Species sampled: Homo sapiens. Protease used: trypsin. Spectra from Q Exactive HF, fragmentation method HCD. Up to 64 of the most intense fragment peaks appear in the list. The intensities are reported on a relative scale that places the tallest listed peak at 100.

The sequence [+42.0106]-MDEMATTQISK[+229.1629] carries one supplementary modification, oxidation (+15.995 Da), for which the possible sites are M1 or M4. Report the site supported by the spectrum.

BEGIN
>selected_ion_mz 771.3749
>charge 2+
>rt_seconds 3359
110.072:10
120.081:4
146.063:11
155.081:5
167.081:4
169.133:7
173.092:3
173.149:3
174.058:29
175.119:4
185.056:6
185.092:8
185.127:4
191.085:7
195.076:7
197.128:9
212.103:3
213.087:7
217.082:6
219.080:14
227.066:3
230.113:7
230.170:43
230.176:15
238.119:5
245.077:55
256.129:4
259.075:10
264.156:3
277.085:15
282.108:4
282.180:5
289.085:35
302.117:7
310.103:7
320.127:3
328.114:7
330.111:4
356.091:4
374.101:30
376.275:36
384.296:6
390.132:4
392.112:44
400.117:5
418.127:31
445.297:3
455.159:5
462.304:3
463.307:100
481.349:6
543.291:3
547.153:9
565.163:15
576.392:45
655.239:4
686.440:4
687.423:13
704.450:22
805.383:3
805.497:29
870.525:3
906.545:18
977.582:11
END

The modified site is M4, giving [+42.0106]-MDEM[+15.9949]ATTQISK[+229.1629]. Take b1+ at 174.058, b2+ at 289.085 and b3+ at 418.127: this evidence fits M4 and not M1.

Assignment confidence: 0.99
Fragment matches: 463.307: y2+, 245.077: int(DE), 576.392: y3+, 392.112: int(DEM[+15.9949]), 230.170: cleaved tag, 376.275: y1+, 289.085: b2+, 418.127: b3+, 374.101: int(DEM[+15.9949]-H2O), 174.058: b1+, 805.497: y5+, 704.450: y4+, 906.545: y6+, 277.085: int(EM[+15.9949]), 565.163: b4+, 219.080: int(M[+15.9949]A), 687.423: y4-NH3+, 146.063: a1+, 977.582: y7+, 259.075: int(EM[+15.9949]-H2O), 547.153: b4-H2O+, 302.117: int(M[+15.9949]AT-H2O), 191.085: int(M[+15.9949]A-CO), 230.113: int(TQ), 217.082: int(DE-CO), 400.117: b3-H2O+, 155.081: int(AT-H2O), 686.440: y4-H2O+, 390.132: a3+, 320.127: int(M[+15.9949]AT), 173.092: int(AT), 212.103: int(TQ-H2O), 445.297: y2-H2O+, 227.066: int(DE-H2O)